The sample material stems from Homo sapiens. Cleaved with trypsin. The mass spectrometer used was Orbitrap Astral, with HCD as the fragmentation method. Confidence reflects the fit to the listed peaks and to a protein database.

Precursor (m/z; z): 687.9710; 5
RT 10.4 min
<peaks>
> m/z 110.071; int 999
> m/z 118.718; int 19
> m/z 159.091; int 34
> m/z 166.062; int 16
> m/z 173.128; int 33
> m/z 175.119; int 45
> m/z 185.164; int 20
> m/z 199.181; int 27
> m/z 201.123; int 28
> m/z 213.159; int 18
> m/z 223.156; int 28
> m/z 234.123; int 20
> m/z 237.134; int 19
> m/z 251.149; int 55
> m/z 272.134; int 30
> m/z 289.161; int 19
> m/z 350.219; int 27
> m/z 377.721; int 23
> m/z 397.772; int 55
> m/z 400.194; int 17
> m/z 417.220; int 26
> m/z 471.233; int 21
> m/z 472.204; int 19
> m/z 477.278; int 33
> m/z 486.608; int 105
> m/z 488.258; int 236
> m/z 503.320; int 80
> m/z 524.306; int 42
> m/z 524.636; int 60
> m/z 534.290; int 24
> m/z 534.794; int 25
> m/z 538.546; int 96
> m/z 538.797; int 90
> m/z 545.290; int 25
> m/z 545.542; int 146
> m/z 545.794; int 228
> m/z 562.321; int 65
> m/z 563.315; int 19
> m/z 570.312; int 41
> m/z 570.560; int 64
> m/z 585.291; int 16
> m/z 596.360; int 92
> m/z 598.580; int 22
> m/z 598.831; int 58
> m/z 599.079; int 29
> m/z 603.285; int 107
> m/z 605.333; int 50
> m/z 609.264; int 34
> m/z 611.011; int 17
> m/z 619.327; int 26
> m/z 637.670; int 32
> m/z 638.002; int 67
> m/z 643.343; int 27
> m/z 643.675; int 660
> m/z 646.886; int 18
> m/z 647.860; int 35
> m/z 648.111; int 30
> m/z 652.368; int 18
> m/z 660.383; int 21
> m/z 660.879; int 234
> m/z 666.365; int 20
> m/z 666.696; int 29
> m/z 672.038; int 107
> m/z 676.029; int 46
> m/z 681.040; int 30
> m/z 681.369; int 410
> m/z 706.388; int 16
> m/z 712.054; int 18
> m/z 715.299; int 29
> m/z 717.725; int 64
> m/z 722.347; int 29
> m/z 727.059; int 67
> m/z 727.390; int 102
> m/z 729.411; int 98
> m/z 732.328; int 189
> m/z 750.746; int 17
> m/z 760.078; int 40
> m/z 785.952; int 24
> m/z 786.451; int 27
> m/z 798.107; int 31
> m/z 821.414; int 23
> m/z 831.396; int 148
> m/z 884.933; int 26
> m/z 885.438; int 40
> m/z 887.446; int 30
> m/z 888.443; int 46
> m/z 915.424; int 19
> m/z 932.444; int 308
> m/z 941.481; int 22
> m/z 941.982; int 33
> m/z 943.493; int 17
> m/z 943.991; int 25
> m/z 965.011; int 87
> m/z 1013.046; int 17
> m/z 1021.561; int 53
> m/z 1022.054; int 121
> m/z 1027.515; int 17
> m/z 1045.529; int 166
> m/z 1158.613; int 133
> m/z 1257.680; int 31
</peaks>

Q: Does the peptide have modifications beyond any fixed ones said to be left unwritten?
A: Yes, modified as follows: a TMTpro tag on the N-terminus and a TMTpro tag on K2.

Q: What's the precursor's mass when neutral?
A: That works out to 3434.819 Da: (m/z − 1.00728) × 5.

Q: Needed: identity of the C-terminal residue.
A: R, arginine.

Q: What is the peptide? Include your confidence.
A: (+304.21)-GK(+304.21)PNWEHLNEDLHVLITVEDAQNR
Confidence: confident
Runners-up: nothing close

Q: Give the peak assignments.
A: 110.071 imm H, 643.675 b11 3+, 681.369 b12 3+, 932.444 y8, 488.258 y4, 660.879 b6 2+, 732.328 y6, 1045.529 y9, 831.396 y7, 1158.613 y10, 603.285 y5, 486.608 b7 3+, 727.390 b13 3+ isotope, 729.411 b7 2+, 596.360 b5 2+, 965.011 b11 2+, 503.320 b4 2+, 727.059 b13 3+, 562.321 b9 3+, 524.636 b8 3+ isotope, 397.772 b2 2+, 251.149 int(HL), 605.333 b10 3+, 175.119 y1, 524.306 b8 3+, 760.078 b14 3+, 159.091 imm W, 173.128 int(TV-CO), 1257.680 y11, 272.134 y2-NH3, 715.299 y6-NH3, 201.123 int(TV), 223.156 int(HL-CO), 350.219 int(LHV), 786.451 b8 2+ isotope, 417.220 y3, 785.952 b8 2+, 471.233 y4-NH3, 185.164 int(VL-CO), 472.204 int(LNED), 237.134 int(HV), 915.424 y8-NH3, 289.161 y2, 652.368 b6-NH3 2+, 213.159 int(VL), 1027.515 y9-H2O, 1013.046 b12-NH3 2+, 400.194 y3-NH3

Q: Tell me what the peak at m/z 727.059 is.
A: mz=727.059; ion=b13 3+; description=the first 13 residues (GKPNWEHLNEDLH), charge 3+

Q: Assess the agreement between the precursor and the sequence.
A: The deviation from the calculated m/z of 687.9711 is -0.2 ppm.